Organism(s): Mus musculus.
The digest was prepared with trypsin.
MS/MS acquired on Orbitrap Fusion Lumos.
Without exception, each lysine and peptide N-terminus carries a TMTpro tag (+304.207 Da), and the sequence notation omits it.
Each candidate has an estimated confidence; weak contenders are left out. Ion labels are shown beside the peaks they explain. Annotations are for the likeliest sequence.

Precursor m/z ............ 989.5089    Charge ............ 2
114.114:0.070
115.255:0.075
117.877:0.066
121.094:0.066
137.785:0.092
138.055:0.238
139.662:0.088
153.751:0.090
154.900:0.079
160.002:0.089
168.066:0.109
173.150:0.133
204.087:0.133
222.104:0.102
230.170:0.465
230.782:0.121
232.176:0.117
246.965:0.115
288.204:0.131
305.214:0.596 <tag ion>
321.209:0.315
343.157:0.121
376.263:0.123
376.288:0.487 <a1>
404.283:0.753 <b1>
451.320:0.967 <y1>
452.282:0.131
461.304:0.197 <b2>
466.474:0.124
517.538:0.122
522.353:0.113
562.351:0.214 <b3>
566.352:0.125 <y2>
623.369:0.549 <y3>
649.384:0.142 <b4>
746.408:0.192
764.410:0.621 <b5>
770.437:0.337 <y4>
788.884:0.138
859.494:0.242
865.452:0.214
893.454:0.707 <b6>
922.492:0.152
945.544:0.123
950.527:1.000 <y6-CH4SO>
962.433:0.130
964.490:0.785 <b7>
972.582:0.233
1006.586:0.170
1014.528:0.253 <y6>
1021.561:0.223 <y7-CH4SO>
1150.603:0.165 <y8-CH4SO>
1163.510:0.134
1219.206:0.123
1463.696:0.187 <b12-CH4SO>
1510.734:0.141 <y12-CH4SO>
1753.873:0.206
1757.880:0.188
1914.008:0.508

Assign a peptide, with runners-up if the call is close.
VGTSDEAPM[+15.9949]FGDK
Confidence: 0.99

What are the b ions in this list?
b1, b2, b3, b4, b5, b6 and b7.